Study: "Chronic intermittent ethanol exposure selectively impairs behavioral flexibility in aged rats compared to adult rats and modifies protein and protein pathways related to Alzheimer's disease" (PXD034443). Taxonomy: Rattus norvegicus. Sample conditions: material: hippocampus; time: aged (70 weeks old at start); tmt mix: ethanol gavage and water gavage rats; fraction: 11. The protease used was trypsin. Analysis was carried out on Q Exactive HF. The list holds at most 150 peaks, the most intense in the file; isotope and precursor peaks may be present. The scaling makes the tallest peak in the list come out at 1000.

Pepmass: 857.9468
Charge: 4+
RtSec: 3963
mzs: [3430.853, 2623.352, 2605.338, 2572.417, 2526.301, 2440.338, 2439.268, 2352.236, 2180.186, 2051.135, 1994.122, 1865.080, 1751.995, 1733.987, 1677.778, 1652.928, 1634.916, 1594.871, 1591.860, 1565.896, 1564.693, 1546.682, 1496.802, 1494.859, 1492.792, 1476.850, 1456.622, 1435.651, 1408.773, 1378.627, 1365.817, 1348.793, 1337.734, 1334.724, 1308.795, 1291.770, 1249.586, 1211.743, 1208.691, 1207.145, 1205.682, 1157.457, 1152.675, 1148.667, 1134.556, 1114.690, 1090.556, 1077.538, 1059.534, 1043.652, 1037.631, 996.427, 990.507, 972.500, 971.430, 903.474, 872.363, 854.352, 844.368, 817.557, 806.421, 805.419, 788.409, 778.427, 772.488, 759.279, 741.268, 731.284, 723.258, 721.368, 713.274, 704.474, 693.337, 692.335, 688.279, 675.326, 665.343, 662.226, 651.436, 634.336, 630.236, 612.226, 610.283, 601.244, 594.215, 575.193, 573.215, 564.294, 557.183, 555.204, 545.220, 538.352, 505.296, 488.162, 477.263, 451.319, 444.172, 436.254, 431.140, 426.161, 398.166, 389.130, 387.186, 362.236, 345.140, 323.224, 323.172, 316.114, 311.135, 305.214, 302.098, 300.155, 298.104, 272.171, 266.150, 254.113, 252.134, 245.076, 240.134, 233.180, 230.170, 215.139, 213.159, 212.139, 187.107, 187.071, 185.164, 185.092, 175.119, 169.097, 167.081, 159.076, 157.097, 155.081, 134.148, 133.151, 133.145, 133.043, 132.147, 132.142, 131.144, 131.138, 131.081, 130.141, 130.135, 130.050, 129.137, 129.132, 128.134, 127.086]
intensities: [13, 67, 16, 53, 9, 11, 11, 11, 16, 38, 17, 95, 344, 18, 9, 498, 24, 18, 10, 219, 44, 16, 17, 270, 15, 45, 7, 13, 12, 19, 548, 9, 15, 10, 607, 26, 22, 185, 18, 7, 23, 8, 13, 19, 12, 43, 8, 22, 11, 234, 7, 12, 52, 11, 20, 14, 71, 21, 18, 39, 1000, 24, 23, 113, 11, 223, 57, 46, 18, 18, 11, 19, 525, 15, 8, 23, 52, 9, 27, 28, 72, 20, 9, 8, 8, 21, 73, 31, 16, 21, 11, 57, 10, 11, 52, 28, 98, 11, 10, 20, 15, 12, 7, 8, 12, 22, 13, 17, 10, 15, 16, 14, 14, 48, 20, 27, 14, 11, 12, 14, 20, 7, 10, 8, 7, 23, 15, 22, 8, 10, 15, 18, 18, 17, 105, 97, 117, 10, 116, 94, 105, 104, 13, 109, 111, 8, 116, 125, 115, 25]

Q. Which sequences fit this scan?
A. [+304.2071]-GDSEIPSSGDEGEIVSAEGPPAPELK[+304.2071]PR 99%

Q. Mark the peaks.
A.
175.119 y1
272.171 y2
704.474 y3
817.557 y4
1043.652 y6
1114.690 y7
1211.743 y8
1308.795 y9
1365.817 y10
1494.859 y11
1565.896 y12
1652.928 y13
1751.995 y14
1865.080 y15
1994.122 y16
2051.135 y17
2180.186 y18
2352.236 y20
2439.268 y21
2526.301 y22
2623.352 y23
362.236 b1
477.263 b2
564.294 b3
693.337 b4
806.421 b5
903.474 b6
990.507 b7
1077.538 b8
1134.556 b9
1249.586 b10
1378.627 b11
1435.651 b12
1564.693 b13
1677.778 b14
1291.770 y9-NH3
1348.793 y10-NH3
1476.850 y11-H2O
1634.916 y13-H2O
1733.987 y14-H2O
2605.338 y23-H2O
675.326 b4-H2O
788.409 b5-H2O
972.500 b7-H2O
1059.534 b8-H2O
1546.682 b13-H2O
665.343 a4
778.427 a5
127.086 internal GP-CO
131.081 internal SA-CO
155.081 internal GP
157.097 internal PS-CO
159.076 internal SA
167.081 internal PS-H2O
169.097 internal PA
185.092 internal PS
185.164 internal IV-CO
187.071 internal EG
187.107 internal VS
213.159 internal IV
245.076 internal DE
252.134 internal GPP
266.150 internal PPA
298.104 internal EGE-H2O
300.155 internal GEI
302.098 internal GDE
316.114 internal EGE
323.172 internal GPPA
345.140 internal SAEG
387.186 internal VSAE
389.130 internal SGDE
431.140 internal DEGE
444.172 internal PSSGD
573.215 internal PSSGDE
772.488 internal PELK[+304.2071]
305.214 whole tag
128.134 reporter
129.132 reporter
129.137 reporter
130.135 reporter
130.141 reporter
131.138 reporter
131.144 reporter
132.142 reporter
132.147 reporter
133.145 reporter
133.151 reporter
134.148 reporter

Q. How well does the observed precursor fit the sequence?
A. Since the calculated m/z is 857.9474, the error works out to -0.7 ppm.

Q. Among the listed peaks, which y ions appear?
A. y1, y2, y3, y4, y6, y7, y8, y9, y10, y11, y12, y13, y14, y15, y16, y17, y18, y20, y21, y22 and y23.